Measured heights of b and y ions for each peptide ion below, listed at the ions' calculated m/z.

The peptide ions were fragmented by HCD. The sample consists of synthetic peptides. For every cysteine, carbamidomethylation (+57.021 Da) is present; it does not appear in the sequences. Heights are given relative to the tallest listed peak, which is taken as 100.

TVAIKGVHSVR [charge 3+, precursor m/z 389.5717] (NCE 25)
175.119	2	y1
201.123	16	b2
249.643	3	y4++
272.160	3	b3
327.688	3	y6++
361.219	6	y3
391.735	39	y7++
448.277	12	y8++
483.796	100	y9++
498.278	9	y4
533.330	8	y10++
597.347	2	y5
654.368	24	y6
782.463	11	y7

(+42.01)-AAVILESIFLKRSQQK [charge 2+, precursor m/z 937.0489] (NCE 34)
147.113	1	y1
185.092	21	b2
275.171	2	y2
284.160	100	b3
397.245	67	b4
490.262	5	y4
510.329	22	b5
517.809	1	y8++
574.351	2	y9++
617.867	5	y10++
639.371	6	b6
646.363	12	y5
682.388	4	y11++
726.403	2	b7
738.930	6	y12++
774.458	10	y6
795.472	5	y13++
845.007	2	y14++
863.996	1	b15++
880.525	2	y15++
887.542	9	y7
1034.611	18	y8
1147.695	7	y9
1234.727	16	y10
1363.769	18	y11
1476.853	16	y12
1589.937	6	y13

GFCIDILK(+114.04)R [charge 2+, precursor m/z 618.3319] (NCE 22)
175.119	17	y1
205.097	8	b2
365.128	68	b3
417.257	25	y2
478.212	14	b4
516.287	100	y7++
530.341	36	y3
589.821	15	y8++
593.239	14	b5
643.425	24	y4
706.323	18	b6
758.452	100	y5
819.407	9	b7
871.536	60	y6
1031.567	25	y7
1061.545	14	b8

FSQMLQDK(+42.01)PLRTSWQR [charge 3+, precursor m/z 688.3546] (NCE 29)
175.119	10	y1
235.108	10	b2
363.166	19	b3
417.222	2	y6++
522.291	17	y8++
607.344	54	y9++
664.857	40	y10++
677.337	4	y5
728.886	83	y11++
785.428	100	y12++
850.949	86	y13++
914.978	34	y14++
958.494	27	y15++

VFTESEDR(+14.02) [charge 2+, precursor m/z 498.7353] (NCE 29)
189.135	9	y1
247.144	21	b2
304.162	7	y2
348.192	3	b3
375.667	3	y6++
433.204	3	y3
449.201	2	y7++
520.236	26	y4
649.279	21	y5
750.326	100	y6
897.395	16	y7

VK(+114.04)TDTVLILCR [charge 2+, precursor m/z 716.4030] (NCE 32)
175.119	13	y1
335.150	6	y2
342.214	11	b2
443.261	6	b3
448.234	20	y3
558.288	2	b4
561.318	13	y4
659.336	8	b5
666.869	7	y10++
674.402	24	y5
758.404	3	b6
773.470	11	y6
874.518	24	y7
989.545	30	y8
1090.593	100	y9

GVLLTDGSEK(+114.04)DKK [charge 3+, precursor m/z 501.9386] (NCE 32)
147.113	50	y1
157.097	23	b2
270.181	19	b3
275.208	20	y2
390.235	5	y3
424.727	4	y6++
453.238	33	y7++
510.751	57	y8++
561.275	100	y9++
615.304	65	b11++
617.817	35	y10++
632.373	6	y4
674.359	25	y11++
761.415	5	y5
848.447	5	y6
905.469	18	y7
1020.496	35	y8
1121.543	22	y9
1229.601	2	b11